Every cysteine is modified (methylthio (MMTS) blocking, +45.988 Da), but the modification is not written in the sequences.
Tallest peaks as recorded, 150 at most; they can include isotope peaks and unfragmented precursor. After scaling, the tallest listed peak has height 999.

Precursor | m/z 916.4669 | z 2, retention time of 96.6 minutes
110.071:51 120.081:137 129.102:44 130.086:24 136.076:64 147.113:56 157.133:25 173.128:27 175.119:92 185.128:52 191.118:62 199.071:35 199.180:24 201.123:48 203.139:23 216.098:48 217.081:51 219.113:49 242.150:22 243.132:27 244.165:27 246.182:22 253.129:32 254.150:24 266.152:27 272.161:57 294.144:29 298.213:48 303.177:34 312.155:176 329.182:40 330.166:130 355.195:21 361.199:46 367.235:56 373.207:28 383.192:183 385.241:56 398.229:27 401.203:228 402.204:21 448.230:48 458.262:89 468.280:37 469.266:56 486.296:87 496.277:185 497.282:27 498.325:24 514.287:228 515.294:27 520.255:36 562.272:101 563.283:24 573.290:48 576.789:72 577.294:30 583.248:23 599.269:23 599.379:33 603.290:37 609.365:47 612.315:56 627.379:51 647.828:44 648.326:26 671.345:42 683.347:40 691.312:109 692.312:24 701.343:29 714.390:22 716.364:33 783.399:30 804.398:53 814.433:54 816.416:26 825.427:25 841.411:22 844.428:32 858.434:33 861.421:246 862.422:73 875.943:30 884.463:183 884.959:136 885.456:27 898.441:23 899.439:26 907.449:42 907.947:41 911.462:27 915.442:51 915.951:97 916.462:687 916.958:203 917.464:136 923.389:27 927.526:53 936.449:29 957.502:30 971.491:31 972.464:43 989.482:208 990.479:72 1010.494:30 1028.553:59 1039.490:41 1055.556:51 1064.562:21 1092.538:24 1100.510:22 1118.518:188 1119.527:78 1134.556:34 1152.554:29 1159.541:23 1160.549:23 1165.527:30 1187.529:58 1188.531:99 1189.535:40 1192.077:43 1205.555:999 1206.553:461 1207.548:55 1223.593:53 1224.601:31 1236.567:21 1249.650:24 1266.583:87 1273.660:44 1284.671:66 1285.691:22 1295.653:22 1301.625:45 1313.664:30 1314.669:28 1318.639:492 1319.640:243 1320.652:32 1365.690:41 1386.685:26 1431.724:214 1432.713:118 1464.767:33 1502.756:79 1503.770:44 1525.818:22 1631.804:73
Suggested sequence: ESLALISEQGLENSWR
Match confidence: very high
Not ruled out: n/a
Theoretical neutral mass: 1830.9112 Da; Backbone bonds with an ion: 14 of 15; Source protein: Alanine--glyoxylate aminotransferase (Agxt, P09139); Observed mass: 1830.919 Da; Order taken from the database: E1-S2
Matched peaks:
157.13,LA-CO internal
173.13,SL-CO internal
175.12,y1
185.13,LA internal
199.07,b2-H2O
201.12,SL internal
217.08,b2
243.13,LE internal
254.15,SLA-H2O internal
272.16,SLA internal
298.21,LAL internal
312.16,b3-H2O
330.17,b3
361.20,y2
373.21,a4
383.19,b4-H2O
401.20,b4
402.20,b4 M+1
448.23,y3
486.30,a5
496.28,b5-H2O
497.28,b5-H2O M+1
514.29,b5
515.29,b5 M+1
562.27,y4
599.38,a6
609.37,b6-H2O
627.38,b6
691.31,y5
692.31,y5 M+1
716.36,y12++
804.40,y6
825.43,b8-H2O
861.42,y7
862.42,y7 M+1
907.45,precursor-H2O++
907.95,precursor-H2O++ M+1
916.46,precursor++
916.96,precursor++ M+1
917.46,precursor++ M+2
972.46,y8-NH3
989.48,y8
990.48,y8 M+1
1100.51,y9-H2O
1118.52,y9
1119.53,y9 M+1
1188.53,y10-NH3
1189.54,y10-NH3 M+1
1205.56,y10
1206.55,y10 M+1
1207.55,y10 M+2
1301.63,y11-NH3
1318.64,y11
1319.64,y11 M+1
1320.65,y11 M+2
1431.72,y12
1502.76,y13
1503.77,y13 M+1

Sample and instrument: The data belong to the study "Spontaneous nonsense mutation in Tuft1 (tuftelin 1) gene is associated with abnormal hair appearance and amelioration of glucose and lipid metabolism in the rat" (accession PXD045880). Organism: Rattus norvegicus. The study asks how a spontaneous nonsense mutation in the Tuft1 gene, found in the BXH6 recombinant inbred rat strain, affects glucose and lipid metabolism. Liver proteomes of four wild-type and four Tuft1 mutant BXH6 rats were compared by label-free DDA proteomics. Sample details: strain: BXH6 recombinant inbred; material: liver; genotype: wild type. Protease for the digest: trypsin. Acquisition details: instrument Orbitrap Exploris 480, fragmentation HCD.